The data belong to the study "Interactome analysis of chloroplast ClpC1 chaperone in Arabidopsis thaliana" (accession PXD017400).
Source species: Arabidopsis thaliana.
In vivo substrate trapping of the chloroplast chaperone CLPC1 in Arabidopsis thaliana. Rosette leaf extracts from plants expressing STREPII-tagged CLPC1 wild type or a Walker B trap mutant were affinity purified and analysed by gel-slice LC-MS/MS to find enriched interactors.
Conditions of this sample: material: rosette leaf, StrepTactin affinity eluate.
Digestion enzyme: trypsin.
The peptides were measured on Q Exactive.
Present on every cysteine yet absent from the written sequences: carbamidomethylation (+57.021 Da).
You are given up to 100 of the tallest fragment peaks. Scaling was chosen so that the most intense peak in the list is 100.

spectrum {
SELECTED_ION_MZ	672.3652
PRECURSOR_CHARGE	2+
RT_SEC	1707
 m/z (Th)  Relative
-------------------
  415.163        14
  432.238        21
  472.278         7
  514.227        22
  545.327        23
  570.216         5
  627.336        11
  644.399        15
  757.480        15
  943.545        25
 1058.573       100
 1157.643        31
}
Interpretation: WVDGELVILDGK - 99%
Modifications: none
Mass error: +1.9 ppm
Precursor neutral mass: 1342.716 Da
Order taken from the database: G4-E5, L9-K12
Peak identities: 432.238 y4, 545.327 y5, 644.399 y6, 757.480 y7, 943.545 y9, 472.278 y9++, 1058.573 y10, 1157.643 y11